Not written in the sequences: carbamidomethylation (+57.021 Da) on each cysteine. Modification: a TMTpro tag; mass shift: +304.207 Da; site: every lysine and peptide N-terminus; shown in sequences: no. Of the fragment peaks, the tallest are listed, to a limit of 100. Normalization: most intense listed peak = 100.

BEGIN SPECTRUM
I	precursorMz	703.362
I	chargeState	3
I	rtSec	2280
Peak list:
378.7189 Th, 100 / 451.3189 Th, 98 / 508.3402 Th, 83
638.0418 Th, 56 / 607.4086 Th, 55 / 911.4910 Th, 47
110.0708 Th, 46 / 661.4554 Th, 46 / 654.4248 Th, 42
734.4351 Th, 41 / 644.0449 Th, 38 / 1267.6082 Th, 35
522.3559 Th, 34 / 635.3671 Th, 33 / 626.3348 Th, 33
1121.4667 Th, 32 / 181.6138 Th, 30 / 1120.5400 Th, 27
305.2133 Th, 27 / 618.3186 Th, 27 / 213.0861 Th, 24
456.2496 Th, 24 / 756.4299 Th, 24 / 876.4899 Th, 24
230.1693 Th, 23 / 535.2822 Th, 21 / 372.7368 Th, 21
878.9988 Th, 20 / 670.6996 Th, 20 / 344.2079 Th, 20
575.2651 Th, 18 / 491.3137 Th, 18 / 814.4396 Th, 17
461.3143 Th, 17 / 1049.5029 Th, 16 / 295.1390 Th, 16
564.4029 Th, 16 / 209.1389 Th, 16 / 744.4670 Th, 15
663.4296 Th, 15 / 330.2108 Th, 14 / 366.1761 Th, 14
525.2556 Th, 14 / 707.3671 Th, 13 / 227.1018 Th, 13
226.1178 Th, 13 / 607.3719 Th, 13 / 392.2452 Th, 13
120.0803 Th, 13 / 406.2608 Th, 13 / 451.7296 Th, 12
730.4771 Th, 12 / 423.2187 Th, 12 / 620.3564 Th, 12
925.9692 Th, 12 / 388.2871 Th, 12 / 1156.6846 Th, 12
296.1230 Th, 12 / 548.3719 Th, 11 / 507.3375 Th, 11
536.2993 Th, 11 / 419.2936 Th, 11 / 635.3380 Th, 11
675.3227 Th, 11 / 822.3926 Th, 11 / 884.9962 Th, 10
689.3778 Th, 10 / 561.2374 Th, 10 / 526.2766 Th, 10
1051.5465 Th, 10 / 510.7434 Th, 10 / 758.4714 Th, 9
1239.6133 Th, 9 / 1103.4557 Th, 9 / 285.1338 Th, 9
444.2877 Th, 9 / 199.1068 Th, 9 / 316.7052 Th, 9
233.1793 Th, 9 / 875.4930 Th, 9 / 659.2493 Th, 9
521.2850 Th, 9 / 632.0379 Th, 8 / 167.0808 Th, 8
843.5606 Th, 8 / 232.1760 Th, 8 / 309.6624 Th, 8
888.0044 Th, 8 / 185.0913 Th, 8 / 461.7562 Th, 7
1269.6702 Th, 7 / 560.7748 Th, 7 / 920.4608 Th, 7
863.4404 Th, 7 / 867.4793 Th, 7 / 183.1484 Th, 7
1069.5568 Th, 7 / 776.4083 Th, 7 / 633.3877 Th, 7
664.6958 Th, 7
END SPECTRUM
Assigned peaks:
y6	618.3186
y6++	309.6624
y8 +PV	814.4396
y9 +P	911.4910
y9++	456.2496
y11++ +S[+79.9663]A	575.2651
b1 +S	392.2452
b3 +SG	536.2993
b4 +V	635.3671
b5 +V	734.4351
y11-H3PO4	1051.5465
y11-H3PO4++	526.2766
a4	607.3719
precursor-H3PO4+++	670.6996
tag ion	305.2133
Ranking:
1. SSGVVPQS[+79.9663]APPVPTASSR - 90%
PTMs: phosphorylation on S8 | Elemental formula: C81[13C]7H148N23[15N]2O32P | Theoretical neutral mass: 2107.0635 Da | Share of listed intensity explained: 17% | Bond coverage: 8 of 17 | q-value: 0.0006 | Protein: ETS translocation variant 3 (ETV3, P41162) | Protein positions: 132-149

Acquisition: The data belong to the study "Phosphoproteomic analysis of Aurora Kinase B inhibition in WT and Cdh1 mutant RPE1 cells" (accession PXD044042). The sample derives from Homo sapiens. enzyme=trypsin. The fragmentation method was HCD, and the measurements were made on Orbitrap Eclipse.